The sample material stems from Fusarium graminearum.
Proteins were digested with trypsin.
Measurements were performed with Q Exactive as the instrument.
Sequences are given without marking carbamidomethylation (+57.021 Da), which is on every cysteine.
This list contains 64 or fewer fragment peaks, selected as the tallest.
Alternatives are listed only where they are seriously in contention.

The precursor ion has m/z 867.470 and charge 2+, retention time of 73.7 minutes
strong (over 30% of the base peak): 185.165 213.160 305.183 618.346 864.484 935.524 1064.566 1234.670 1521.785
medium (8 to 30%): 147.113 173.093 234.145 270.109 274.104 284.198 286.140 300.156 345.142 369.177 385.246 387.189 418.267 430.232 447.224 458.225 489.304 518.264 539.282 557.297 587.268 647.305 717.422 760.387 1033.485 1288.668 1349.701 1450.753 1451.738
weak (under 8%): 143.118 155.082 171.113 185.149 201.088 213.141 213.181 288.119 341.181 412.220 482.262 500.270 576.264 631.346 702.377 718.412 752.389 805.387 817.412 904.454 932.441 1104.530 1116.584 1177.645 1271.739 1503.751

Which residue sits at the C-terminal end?
K, that is, lysine.

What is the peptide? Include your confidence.
IVATDGIEAFVEAIASK (very high, 99%)

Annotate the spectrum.
143.118 (internal VA-CO); 147.113 (y1); 155.082 (internal AT-H2O); 171.113 (internal VA); 173.093 (internal AT); 185.165 (a2); 201.088 (internal EA); 213.160 (b2); 234.145 (y2); 270.109 (internal ATD-H2O); 274.104 (internal TDG); 284.198 (b3); 286.140 (internal DGI); 288.119 (internal ATD); 300.156 (internal GIE); 305.183 (y3); 345.142 (internal ATDG); 385.246 (b4); 387.189 (internal VATD); 418.267 (y4); 447.224 (internal EAFV); 482.262 (b5-H2O); 489.304 (y5); 500.270 (b5); 539.282 (b6-H2O); 557.297 (b6); 618.346 (y6); 717.422 (y7); 752.389 (y15-H2O++); 864.484 (y8); 935.524 (y9); 1064.566 (y10); 1116.584 (b11); 1177.645 (y11); 1234.670 (y12); 1349.701 (y13); 1450.753 (y14); 1521.785 (y15)

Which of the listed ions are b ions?
b2, b3, b4, b5, b6 and b11.

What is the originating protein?
N-acetyltransferase domain-containing protein (FUG_LOCUS356300, A0A4E9E2P1, Gibberella zeae), residues 548 to 564.

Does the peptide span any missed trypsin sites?
The peptide contains none.

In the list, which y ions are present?
y1, y2, y3, y4, y5, y6, y7, y8, y9, y10, y11, y12, y13, y14 and y15.